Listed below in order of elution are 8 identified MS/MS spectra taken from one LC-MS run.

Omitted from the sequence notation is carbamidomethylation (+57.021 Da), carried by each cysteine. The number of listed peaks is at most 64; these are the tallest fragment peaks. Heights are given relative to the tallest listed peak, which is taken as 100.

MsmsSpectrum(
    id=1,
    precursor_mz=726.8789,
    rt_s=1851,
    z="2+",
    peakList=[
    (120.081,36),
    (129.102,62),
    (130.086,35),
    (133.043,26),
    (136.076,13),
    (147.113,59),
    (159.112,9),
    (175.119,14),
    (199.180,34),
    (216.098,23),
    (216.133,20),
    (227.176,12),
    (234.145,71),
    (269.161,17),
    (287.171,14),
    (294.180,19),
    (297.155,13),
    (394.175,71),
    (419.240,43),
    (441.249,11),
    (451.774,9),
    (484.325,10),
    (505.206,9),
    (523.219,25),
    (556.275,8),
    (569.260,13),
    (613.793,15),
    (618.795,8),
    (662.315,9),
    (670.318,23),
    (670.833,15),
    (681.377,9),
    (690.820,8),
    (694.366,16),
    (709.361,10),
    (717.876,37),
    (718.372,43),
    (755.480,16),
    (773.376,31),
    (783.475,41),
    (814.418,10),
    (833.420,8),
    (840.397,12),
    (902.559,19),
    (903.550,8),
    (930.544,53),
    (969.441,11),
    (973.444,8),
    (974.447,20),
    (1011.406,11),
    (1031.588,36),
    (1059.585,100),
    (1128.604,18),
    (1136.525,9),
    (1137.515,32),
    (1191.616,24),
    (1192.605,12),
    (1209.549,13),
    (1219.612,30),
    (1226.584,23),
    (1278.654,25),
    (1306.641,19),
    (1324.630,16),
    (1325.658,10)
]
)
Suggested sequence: ILTREGLFECSK (0.99)
Matched intensity: 65%
Neutral mass: 1451.743 Da
Ion assignments: 120.081 = F immonium, 129.102 = y1-H2O, 130.086 = y1-NH3, 133.043 = C(cam) immonium, 147.113 = y1, 199.180 = a2, 216.133 = y2-H2O, 227.176 = b2, 234.145 = y2, 394.175 = y3, 484.325 = b4, 505.206 = y4-H2O, 523.219 = y4, 613.793 = y10^2, 717.876 = precursor-H2O^2, 718.372 = precursor-NH3^2, 755.480 = a7, 783.475 = b7, 840.397 = y7, 930.544 = b8, 969.441 = y8, 1031.588 = a9, 1059.585 = b9, 1191.616 = a10, 1209.549 = y10-NH3, 1219.612 = b10, 1226.584 = y10, 1278.654 = a11, 1306.641 = b11
Another precursor seems to contribute: AGSVYCKEDFFK [z=2] - 216.098 = b3, 294.180 = y2, 441.249 = y3, 556.275 = y4, 973.444 = y7

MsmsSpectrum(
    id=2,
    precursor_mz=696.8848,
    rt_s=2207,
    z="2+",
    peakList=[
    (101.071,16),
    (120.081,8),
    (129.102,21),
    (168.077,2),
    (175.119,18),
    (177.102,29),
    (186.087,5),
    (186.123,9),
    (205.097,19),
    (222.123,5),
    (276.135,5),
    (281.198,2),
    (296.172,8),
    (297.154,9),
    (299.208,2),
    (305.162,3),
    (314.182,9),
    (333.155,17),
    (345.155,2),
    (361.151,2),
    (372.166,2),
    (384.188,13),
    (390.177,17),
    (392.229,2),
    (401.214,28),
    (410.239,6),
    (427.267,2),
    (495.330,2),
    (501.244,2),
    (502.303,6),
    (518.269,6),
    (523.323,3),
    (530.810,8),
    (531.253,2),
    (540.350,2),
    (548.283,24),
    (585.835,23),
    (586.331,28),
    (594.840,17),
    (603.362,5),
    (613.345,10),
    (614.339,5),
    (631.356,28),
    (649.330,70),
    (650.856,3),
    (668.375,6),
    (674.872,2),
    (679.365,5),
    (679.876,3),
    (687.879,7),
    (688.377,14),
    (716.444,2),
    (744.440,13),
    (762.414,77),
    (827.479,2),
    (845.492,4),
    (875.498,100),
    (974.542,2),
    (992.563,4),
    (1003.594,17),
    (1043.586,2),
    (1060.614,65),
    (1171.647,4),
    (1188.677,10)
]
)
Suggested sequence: GFQGKLITFPER (0.99)
Matched intensity: 90%
Neutral mass: 1391.755 Da
Ion assignments: 101.071 = Q immonium, 120.081 = F immonium, 175.119 = y1, 177.102 = a2, 186.087 = internal-QG, 186.123 = internal-GK, 205.097 = b2, 276.135 = internal-FQ, 299.208 = internal-GKL, 305.162 = a3, 314.182 = internal-QGK, 333.155 = b3, 372.166 = b4-H2O, 384.188 = y3-NH3, 390.177 = b4, 401.214 = y3, 427.267 = internal-QGKL, 501.244 = b5-NH3, 502.303 = y8^2, 518.269 = b5, 530.810 = y9^2, 531.253 = y4-NH3, 548.283 = y4, 585.835 = y10-H2O^2, 586.331 = y10-NH3^2, 594.840 = y10^2, 603.362 = a6, 613.345 = b6-H2O, 631.356 = b6, 649.330 = y5, 668.375 = y11^2, 687.879 = precursor-H2O^2, 688.377 = precursor-NH3^2, 716.444 = a7, 744.440 = b7, 762.414 = y6, 827.479 = b8-H2O, 845.492 = b8, 875.498 = y7, 974.542 = b9-H2O, 992.563 = b9, 1003.594 = y8, 1043.586 = y9-NH3, 1060.614 = y9, 1171.647 = y10-NH3, 1188.677 = y10

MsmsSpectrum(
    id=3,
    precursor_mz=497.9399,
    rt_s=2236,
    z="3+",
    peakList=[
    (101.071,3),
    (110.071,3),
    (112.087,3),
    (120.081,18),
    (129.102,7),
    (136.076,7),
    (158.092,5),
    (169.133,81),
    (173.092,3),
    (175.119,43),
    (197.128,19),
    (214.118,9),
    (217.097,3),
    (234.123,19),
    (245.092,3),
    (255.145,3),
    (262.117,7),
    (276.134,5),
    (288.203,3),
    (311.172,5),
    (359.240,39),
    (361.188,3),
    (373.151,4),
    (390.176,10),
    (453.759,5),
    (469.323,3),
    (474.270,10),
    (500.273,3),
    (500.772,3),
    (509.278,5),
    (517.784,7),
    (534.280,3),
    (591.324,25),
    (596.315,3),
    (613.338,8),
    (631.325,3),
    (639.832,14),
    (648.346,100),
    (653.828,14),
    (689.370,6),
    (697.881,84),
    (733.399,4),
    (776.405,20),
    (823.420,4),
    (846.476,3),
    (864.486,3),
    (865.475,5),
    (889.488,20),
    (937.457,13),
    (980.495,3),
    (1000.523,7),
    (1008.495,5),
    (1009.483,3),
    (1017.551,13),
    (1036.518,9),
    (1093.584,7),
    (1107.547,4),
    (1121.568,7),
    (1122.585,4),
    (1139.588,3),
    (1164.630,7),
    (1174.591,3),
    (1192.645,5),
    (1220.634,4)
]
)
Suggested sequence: PVNFQLYRDAIR (0.99)
Matched intensity: 78%
Neutral mass: 1490.798 Da
Ion assignments: 101.071 = Q immonium, 112.087 = R-NH3 immonium, 120.081 = F immonium, 136.076 = Y immonium, 158.092 = y1-NH3, 169.133 = a2, 175.119 = y1, 197.128 = b2, 214.118 = internal-VN, 234.123 = internal-NF-CO, 262.117 = internal-NF, 276.134 = internal-FQ, 288.203 = y2, 311.172 = b3, 359.240 = y3, 361.188 = internal-VNF, 390.176 = internal-NFQ, 453.759 = y7^2, 474.270 = y4, 500.772 = b8-H2O^2, 509.278 = y8-NH3^2, 591.324 = y9^2, 613.338 = y5-NH3, 639.832 = y10-NH3^2, 648.346 = y10^2, 689.370 = y11-NH3^2, 697.881 = y11^2, 776.405 = y6-NH3, 889.488 = y7-NH3, 1017.551 = y8-NH3

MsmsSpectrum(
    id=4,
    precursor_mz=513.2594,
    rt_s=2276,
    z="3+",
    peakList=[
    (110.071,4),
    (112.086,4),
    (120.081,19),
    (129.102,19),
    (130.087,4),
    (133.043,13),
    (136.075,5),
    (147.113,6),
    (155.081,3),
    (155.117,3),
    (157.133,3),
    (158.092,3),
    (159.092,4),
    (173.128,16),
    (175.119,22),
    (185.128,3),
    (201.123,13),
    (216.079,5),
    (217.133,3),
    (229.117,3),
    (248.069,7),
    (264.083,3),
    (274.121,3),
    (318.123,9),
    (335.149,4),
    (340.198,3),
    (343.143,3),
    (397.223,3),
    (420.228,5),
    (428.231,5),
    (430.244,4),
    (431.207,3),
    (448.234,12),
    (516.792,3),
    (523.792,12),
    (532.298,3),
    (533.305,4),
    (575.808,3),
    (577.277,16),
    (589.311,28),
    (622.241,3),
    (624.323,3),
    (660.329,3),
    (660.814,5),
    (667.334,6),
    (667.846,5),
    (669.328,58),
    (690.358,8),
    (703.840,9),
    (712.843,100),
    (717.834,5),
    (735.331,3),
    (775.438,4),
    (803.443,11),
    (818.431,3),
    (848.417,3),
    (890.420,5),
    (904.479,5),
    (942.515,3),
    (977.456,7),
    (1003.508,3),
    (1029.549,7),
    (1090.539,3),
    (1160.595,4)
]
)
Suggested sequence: LSCMSRLIELCR (0.99)
Matched intensity: 69%
Neutral mass: 1536.756 Da
Ion assignments: 112.086 = R-NH3 immonium, 133.043 = C(cam) immonium, 158.092 = y1-NH3, 173.128 = a2, 175.119 = y1, 201.123 = b2, 248.069 = internal-SC, 274.121 = internal-LC, 318.123 = y2-NH3, 335.149 = y2, 343.143 = b3-H2O, 431.207 = y3-NH3, 448.234 = y3, 523.792 = y8^2, 577.277 = y4, 589.311 = y9^2, 660.329 = y10-H2O^2, 660.814 = y10-NH3^2, 669.328 = y10^2, 690.358 = y5, 703.840 = y11-H2O^2, 712.843 = y11^2, 735.331 = b6, 803.443 = y6, 848.417 = b7, 942.515 = y7-NH3, 1029.549 = y8-NH3, 1090.539 = b9, 1160.595 = y9-NH3

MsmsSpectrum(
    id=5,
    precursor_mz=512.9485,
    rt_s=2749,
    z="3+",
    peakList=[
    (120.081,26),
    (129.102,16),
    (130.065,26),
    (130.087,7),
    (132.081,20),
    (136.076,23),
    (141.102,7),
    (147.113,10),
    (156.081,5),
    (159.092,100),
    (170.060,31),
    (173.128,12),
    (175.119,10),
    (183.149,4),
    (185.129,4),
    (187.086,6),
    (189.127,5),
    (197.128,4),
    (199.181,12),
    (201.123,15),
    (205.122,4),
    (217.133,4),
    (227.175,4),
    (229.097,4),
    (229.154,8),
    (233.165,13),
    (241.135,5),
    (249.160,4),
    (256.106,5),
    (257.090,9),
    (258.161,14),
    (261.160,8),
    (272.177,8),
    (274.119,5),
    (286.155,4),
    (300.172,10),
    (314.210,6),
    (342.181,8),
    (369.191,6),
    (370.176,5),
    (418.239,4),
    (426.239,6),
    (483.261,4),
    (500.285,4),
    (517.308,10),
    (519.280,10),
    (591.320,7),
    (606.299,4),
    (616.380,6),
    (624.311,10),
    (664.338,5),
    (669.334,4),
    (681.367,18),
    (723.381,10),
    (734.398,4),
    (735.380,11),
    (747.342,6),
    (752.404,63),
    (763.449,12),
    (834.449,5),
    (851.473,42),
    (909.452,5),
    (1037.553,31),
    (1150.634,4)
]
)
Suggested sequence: WSLIWVASRYQK (0.99)
Matched intensity: 59%
Neutral mass: 1535.824 Da
Ion assignments: 129.102 = y1-H2O, 130.087 = y1-NH3, 136.076 = Y immonium, 147.113 = y1, 159.092 = W immonium, 173.128 = internal-SL-CO, 199.181 = internal-LI-CO, 201.123 = internal-SL, 227.175 = internal-LI, 256.106 = b2-H2O, 258.161 = internal-WV-CO, 272.177 = internal-IW-CO, 274.119 = b2, 286.155 = internal-WV, 300.172 = internal-IW, 369.191 = b3-H2O, 426.239 = y7^2, 500.285 = b4, 519.280 = y8^2, 664.338 = y5-NH3, 681.367 = y5, 734.398 = y6-H2O, 735.380 = y6-NH3, 752.404 = y6, 834.449 = y7-NH3, 851.473 = y7, 1037.553 = y8, 1150.634 = y9

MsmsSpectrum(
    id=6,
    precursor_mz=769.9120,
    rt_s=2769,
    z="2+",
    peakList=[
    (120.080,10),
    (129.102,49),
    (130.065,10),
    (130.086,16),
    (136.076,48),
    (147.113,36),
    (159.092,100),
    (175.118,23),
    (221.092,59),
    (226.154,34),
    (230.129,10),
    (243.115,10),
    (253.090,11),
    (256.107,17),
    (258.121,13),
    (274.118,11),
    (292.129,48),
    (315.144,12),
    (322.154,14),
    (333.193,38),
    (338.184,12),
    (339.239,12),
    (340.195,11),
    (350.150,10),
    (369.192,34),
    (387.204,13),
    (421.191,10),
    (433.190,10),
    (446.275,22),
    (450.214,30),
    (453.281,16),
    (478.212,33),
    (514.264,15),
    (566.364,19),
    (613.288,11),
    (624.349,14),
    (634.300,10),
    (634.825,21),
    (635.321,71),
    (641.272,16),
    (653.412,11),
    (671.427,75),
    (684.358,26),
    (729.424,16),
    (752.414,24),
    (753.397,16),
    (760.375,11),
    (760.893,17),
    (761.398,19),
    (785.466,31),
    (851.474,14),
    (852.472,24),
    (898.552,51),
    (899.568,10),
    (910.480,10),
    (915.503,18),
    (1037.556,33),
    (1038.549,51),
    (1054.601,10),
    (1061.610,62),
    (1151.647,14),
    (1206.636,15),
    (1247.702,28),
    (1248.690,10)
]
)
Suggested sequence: YGAWYLNPKLWK (0.99)
Matched intensity: 59%
Neutral mass: 1537.809 Da
Ion assignments: 129.102 = y1-H2O, 130.086 = y1-NH3, 136.076 = Y immonium, 147.113 = y1, 159.092 = W immonium, 221.092 = b2, 226.154 = internal-PK, 274.118 = b3-H2O, 292.129 = b3, 315.144 = internal-GAW, 322.154 = internal-WY-CO, 333.193 = y2, 339.239 = internal-PKL, 340.195 = internal-NPK, 350.150 = internal-WY, 446.275 = y3, 450.214 = a4, 453.281 = internal-LNPK, 478.212 = b4, 624.349 = y9^2, 641.272 = b5, 671.427 = y5, 761.398 = precursor-NH3^2, 785.466 = y6, 898.552 = y7, 1061.610 = y8, 1206.636 = b10, 1247.702 = y9

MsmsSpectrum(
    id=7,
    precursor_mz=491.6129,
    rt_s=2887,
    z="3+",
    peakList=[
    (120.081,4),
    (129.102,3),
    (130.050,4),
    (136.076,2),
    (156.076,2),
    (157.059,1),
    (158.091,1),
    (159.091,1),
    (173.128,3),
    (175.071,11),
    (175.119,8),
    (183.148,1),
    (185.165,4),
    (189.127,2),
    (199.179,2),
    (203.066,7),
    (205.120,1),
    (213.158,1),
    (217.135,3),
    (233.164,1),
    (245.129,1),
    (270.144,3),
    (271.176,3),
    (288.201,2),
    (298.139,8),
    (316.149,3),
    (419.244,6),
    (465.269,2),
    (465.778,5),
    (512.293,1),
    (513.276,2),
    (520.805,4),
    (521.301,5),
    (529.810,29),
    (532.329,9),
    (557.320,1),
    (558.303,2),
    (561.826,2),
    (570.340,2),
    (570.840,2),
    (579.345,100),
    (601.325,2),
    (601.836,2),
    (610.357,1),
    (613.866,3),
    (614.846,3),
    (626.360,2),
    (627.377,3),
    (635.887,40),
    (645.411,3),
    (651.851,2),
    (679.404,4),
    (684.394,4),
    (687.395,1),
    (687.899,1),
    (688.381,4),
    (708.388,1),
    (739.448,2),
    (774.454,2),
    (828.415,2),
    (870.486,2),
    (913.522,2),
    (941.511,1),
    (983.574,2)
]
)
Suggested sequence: DSIVQRELLMLR (0.99)
Matched intensity: 78%
Neutral mass: 1471.817 Da
Ion assignments: 158.091 = y1-NH3, 175.071 = a2, 175.119 = y1, 185.165 = internal-IV-CO, 203.066 = b2, 213.158 = internal-IV, 271.176 = y2-NH3, 288.201 = y2, 298.139 = b3-H2O, 316.149 = b3, 419.244 = y3, 465.778 = y7^2, 513.276 = internal-VQRE, 520.805 = y8-H2O^2, 521.301 = y8-NH3^2, 529.810 = y8^2, 532.329 = y4, 570.340 = y9-H2O^2, 570.840 = y9-H2O^2 isotope, 579.345 = y9^2, 627.377 = y10-NH3^2, 635.887 = y10^2, 645.411 = y5, 679.404 = y11^2, 774.454 = y6, 828.415 = b7, 913.522 = y7-NH3, 941.511 = b8

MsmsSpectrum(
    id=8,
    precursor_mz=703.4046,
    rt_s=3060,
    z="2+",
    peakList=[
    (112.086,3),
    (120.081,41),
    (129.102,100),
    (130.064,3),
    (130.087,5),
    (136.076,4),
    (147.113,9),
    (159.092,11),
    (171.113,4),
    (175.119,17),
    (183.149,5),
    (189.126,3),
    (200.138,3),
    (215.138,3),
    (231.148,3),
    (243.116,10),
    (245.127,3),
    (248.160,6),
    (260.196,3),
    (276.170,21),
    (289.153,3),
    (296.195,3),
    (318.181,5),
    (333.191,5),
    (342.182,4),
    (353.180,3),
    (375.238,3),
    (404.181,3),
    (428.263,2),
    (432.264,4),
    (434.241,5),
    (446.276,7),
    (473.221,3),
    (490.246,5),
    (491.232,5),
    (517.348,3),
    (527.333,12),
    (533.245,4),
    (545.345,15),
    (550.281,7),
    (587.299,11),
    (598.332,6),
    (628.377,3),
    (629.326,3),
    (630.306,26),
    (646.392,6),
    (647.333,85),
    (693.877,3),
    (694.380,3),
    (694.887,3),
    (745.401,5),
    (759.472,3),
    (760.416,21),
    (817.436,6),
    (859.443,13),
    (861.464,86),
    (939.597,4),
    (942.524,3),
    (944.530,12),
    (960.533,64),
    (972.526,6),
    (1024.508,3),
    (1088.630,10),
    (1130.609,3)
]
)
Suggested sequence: LGFKVTLPPFMR (0.99)
Matched intensity: 63%
Neutral mass: 1404.795 Da
Ion assignments: 112.086 = R-NH3 immonium, 120.081 = F immonium, 171.113 = b2, 175.119 = y1, 215.138 = internal-TL, 245.127 = internal-PF, 276.170 = internal-FK, 318.181 = b3, 333.191 = internal-GFK, 342.182 = internal-PPF, 375.238 = internal-FKV, 428.263 = b4-H2O, 432.264 = internal-GFKV, 446.276 = b4, 473.221 = internal-PPFM, 517.348 = a5, 527.333 = b5-H2O, 545.345 = b5, 550.281 = y4, 628.377 = b6-H2O, 630.306 = y5-NH3, 646.392 = b6, 647.333 = y5, 694.887 = precursor-NH3^2, 759.472 = b7, 760.416 = y6, 861.464 = y7, 942.524 = y8-H2O, 960.533 = y8, 1088.630 = y9

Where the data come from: Experimental condition: run type: standard. The method of fragmentation was HCD. These are synthetic peptides, not a digest.